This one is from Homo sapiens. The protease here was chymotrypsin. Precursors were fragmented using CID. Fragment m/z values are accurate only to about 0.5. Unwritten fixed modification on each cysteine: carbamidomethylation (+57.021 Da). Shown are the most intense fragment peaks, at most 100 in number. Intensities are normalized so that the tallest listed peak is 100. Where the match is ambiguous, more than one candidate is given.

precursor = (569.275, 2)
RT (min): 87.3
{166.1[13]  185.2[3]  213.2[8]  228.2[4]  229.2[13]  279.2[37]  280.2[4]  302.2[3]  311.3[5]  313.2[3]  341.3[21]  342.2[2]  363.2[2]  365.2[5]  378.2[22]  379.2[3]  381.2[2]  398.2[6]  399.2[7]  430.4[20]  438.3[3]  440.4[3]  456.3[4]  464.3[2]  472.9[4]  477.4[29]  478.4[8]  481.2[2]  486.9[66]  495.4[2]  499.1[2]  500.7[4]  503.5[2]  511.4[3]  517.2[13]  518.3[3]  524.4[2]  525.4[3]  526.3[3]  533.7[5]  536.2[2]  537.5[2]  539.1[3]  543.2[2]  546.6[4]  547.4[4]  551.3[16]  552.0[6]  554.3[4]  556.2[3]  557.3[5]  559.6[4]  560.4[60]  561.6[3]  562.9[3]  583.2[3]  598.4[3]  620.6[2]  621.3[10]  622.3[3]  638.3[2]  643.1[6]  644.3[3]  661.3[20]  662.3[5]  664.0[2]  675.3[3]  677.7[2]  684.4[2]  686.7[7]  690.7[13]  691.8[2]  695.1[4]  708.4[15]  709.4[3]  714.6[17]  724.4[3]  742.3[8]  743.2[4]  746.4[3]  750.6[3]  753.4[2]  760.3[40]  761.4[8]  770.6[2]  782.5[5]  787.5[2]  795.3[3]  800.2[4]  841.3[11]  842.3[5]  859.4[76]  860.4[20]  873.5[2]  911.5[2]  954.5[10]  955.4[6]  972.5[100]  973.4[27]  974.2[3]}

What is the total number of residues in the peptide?
11 residues in total.

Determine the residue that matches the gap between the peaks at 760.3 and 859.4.
The observed gap, 99.1, agrees with the residue mass of valine (V), 99.1.

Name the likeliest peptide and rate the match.
ADDQSGSVVIF
Probability: 99%

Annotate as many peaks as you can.
y1+ at 166.1 | y2+ at 279.2 | b3+ at 302.2 | y3+ at 378.2 | y3+ 13C at 379.2 | y4+ at 477.4 | y4+ 13C at 478.4 | b5+ at 517.2 | b5+ 13C at 518.3 | b6-H2O+ at 556.2 | precursor-H2O++ at 560.4 | y6+ at 621.3 | y6+ 13C at 622.3 | b7+ at 661.3 | b7+ 13C at 662.3 | y7+ at 708.4 | y7+ 13C at 709.4 | b8-H2O+ at 742.3 | b8+ at 760.3 | b8+ 13C at 761.4 | b9-H2O+ at 841.3 | b9+ at 859.4 | b9+ 13C at 860.4 | b10-H2O+ at 954.5 | b10+ at 972.5 | b10+ 13C at 973.4

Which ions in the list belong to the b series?
b3, b5, b7, b8, b9 and b10.

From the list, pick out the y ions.
y1, y2, y3, y4, y6 and y7.

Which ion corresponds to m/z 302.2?
m/z 302.2 is b3+: the first 3 residues (ADD), charge 1+.

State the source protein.
Pepsin A-4 (PGA4, P0DJD7), residues 219 to 229; number of other genes with the same peptide: 1.